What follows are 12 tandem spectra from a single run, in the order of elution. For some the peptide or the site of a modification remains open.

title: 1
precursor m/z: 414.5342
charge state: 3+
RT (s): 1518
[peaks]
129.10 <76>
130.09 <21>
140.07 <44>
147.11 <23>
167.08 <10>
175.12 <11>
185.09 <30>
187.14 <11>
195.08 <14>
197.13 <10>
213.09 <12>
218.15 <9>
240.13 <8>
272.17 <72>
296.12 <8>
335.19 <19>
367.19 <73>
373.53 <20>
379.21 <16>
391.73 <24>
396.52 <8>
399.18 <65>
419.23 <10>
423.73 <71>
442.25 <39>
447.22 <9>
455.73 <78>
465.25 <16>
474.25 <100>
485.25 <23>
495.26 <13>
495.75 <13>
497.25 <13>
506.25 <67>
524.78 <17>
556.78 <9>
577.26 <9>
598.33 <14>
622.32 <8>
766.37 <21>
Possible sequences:
1. ETTLREM[Oxidation]M[Oxidation]AK [0.95]
Error: +1.3 ppm; Precursor neutral mass: 1240.581 Da; Residues whose order the peaks leave open: R5-M8
Fragment matches:
- y(1)-H2O, 129.10
- y(1)-NH3, 130.09
- y(1), 147.11
- b(2)-H2O, 213.09
- y(2), 218.15
- y(6)-CH4SO 2+, 367.19
- y(6) 2+, 399.18
- y(7)-CH4SO 2+, 423.73
- y(7) 2+, 455.73
- y(8)-CH4SO 2+, 474.25
- y(8)-H2O 2+, 497.25
- y(8) 2+, 506.25
- y(9)-CH4SO 2+, 524.78
- y(9) 2+, 556.78
- y(5)-CH4SO, 577.26

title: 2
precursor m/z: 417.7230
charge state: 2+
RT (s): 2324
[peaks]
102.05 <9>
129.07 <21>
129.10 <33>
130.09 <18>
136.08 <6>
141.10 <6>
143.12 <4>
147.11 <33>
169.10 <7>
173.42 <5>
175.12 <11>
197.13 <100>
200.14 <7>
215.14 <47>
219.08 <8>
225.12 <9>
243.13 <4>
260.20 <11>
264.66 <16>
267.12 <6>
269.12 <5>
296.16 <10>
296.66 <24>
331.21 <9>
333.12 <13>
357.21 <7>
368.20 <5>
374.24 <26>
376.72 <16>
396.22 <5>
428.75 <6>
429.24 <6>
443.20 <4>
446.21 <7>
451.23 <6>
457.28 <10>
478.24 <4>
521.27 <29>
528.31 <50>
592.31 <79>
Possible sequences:
1. EIAM[Oxidation]NIK [0.90]
Error: -0.3 ppm; Precursor neutral mass: 833.431 Da; Residues whose order the peaks leave open: E1-I2
Fragment matches:
- a(1), 102.05
- y(1)-H2O, 129.10
- y(1)-NH3, 130.09
- y(1), 147.11
- a(2), 215.14
- int(AM[Oxidation]), 219.08
- b(2)-H2O, 225.12
- b(2), 243.13
- y(2), 260.20
- y(5)-CH4SO 2+, 264.66
- b(3)-H2O, 296.16
- y(5) 2+, 296.66
- int(AM[Oxidation]N), 333.12
- y(3)-NH3, 357.21
- y(3), 374.24
- b(4)-H2O, 443.20
- int(IAM[Oxidation]N), 446.21
- y(4)-CH4SO, 457.28
- y(4), 521.27
- y(5)-CH4SO, 528.31
- y(5), 592.31

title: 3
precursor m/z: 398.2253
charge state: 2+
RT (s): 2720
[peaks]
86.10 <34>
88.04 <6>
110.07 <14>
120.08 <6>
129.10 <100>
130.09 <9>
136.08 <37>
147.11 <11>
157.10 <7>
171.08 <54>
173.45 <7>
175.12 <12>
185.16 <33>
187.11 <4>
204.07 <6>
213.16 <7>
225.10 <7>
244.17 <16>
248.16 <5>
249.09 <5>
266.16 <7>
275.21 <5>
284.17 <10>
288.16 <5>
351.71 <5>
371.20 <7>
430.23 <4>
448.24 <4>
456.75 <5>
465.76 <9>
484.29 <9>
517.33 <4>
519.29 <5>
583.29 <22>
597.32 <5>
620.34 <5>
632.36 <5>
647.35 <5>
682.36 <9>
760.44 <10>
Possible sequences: unidentified
Precursor neutral mass: 794.436 Da

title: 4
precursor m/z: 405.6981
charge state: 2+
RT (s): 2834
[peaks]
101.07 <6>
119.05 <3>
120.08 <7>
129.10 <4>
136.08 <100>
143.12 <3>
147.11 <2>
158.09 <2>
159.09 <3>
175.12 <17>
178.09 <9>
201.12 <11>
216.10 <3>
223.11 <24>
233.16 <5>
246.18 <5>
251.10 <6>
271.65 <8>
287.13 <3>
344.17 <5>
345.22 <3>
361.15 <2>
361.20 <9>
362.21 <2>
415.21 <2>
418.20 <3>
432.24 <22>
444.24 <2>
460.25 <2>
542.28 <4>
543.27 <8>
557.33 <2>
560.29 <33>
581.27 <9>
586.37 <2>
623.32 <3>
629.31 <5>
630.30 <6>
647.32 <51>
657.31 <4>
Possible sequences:
1. GGTYAWR [0.50]
2. something unlisted [0.50]
Precursor neutral mass: 809.382 Da
Fragment matches:
- immonium Y, 136.08
- y(1)-NH3, 158.09
- immonium W, 159.09
- y(1), 175.12
- b(3), 216.10
- y(2)-NH3, 344.17
- b(4)-H2O, 361.15
- y(2), 361.20
- y(3)-NH3, 415.21
- y(3), 432.24

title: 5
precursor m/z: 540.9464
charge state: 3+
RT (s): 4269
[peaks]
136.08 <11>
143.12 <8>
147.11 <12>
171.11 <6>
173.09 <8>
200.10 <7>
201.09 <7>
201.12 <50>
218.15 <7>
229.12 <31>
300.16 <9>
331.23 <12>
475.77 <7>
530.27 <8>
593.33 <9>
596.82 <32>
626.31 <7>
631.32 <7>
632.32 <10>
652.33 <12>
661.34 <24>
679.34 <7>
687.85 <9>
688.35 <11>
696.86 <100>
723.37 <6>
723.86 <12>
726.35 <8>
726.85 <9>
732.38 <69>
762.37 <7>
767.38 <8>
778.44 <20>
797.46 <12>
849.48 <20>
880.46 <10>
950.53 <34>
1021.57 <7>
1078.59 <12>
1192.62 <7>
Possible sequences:
1. AVEEAGYGAAVKGAEAK [0.65]
2. something unlisted [0.35]
Precursor neutral mass: 1619.817 Da
Fragment matches:
- immonium Y, 136.08
- a(2), 143.12
- y(1), 147.11
- b(2), 171.11
- int(GAA), 200.10
- y(2)-NH3, 201.12
- y(2), 218.15
- b(3), 300.16
- y(13) 2+, 596.82
- y(14)-H2O 2+, 652.33
- y(14) 2+, 661.34
- y(13), 1192.62

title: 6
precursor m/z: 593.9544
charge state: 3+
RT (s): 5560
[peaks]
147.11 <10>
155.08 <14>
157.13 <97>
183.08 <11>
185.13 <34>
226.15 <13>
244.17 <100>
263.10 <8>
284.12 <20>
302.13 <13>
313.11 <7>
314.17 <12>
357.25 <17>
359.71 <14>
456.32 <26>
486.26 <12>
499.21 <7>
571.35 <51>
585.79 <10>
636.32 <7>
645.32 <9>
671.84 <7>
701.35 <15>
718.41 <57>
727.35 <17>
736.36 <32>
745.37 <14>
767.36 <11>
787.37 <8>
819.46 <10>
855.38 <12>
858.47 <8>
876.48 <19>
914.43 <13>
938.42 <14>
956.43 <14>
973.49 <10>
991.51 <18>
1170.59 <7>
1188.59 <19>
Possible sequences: not identified
Precursor neutral mass: 1778.841 Da

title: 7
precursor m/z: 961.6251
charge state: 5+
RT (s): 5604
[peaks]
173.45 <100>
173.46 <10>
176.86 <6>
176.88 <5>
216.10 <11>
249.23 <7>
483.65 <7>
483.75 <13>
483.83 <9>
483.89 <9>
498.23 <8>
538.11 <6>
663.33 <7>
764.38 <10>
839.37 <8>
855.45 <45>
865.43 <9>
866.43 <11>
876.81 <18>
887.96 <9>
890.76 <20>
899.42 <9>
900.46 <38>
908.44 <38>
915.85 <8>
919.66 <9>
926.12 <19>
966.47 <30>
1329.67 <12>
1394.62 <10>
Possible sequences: unknown
Precursor neutral mass: 4803.089 Da

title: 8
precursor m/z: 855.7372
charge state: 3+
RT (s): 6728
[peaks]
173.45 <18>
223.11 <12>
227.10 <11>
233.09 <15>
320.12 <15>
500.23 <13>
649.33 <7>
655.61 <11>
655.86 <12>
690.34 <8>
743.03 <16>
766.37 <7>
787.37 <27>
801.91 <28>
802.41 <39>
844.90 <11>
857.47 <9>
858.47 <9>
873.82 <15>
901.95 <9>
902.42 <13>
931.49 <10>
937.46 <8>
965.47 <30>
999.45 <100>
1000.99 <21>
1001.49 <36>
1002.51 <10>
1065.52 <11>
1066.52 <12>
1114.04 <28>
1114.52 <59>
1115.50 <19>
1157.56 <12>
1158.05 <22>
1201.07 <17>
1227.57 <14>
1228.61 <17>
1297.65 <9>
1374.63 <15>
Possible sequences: no peptide assigned
Precursor neutral mass: 2564.190 Da

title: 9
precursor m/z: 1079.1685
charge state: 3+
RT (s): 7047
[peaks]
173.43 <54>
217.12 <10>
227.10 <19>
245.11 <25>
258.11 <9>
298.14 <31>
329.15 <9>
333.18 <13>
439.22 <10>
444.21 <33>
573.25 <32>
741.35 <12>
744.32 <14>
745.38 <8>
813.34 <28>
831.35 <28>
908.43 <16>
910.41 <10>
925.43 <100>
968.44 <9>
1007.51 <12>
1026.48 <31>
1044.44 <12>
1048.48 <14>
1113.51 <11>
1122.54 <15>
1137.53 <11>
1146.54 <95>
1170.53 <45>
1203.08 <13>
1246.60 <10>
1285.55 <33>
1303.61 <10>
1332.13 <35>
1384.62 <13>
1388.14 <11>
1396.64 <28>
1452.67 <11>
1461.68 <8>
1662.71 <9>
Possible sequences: unidentified
Precursor neutral mass: 3234.484 Da

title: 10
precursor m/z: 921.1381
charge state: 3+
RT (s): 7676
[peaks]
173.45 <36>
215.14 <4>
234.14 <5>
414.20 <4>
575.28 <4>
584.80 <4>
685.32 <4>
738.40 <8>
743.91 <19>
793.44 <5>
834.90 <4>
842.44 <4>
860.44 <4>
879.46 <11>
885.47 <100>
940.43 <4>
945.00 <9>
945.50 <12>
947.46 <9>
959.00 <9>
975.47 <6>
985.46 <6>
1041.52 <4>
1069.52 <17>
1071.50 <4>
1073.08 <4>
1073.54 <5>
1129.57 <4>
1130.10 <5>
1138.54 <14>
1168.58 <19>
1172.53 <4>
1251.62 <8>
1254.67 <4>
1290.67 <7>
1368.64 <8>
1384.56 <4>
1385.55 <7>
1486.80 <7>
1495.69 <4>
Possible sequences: no reliable match
Precursor neutral mass: 2760.392 Da

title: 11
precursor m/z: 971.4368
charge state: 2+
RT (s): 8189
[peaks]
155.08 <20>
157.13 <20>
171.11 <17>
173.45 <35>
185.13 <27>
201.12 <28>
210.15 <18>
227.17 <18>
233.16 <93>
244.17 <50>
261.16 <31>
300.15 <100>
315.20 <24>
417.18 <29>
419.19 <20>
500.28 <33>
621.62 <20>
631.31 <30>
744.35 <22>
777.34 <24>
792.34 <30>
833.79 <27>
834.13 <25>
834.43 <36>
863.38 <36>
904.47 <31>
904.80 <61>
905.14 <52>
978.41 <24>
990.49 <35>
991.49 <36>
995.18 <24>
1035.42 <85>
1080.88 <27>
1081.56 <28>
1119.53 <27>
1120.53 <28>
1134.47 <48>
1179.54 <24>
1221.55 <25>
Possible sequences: no confident match
Precursor neutral mass: 1940.859 Da

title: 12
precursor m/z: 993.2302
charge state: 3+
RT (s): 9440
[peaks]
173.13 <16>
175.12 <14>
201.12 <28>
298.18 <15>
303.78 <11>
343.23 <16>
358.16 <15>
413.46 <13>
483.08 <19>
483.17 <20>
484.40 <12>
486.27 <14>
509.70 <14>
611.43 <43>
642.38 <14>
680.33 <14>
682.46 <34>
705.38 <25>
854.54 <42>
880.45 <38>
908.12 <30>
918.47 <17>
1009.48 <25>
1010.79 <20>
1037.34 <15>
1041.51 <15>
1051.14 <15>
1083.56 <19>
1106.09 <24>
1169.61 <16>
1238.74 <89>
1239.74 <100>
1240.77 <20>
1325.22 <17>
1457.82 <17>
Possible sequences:
1. SILTNLQAQNPDIIFAPSSLTAAPLIIR [0.90]
Error: +1.3 ppm; Source protein: Receptor family ligand-binding protein (CLOSTASPAR_01658, C0CXD7); Precursor neutral mass: 2976.669 Da; Residues whose order the peaks leave open: S1-I2, L3-L6, Q7-A16, P17-L20, T21-A22, P24-I27
Fragment matches:
- a(2), 173.13
- y(1), 175.12
- b(2), 201.12
- y(5), 611.43
- b(6), 642.38
- y(6), 682.46
- y(8), 854.54
- y(12), 1238.74
- y(12) 13C, 1239.74

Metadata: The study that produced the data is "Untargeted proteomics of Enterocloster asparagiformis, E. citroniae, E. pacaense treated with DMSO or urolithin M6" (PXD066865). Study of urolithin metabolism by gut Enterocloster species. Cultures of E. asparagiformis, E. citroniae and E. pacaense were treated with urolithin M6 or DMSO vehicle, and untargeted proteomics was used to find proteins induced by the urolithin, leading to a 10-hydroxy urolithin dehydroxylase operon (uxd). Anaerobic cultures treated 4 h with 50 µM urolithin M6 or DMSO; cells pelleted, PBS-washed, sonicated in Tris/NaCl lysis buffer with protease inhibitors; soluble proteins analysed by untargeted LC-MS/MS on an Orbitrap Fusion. Conditions of this sample: material: cell lysate; treatment: vehicle (DMSO); time: 4 h. Peptides were generated by digestion with trypsin. The measurements were made on Orbitrap Fusion.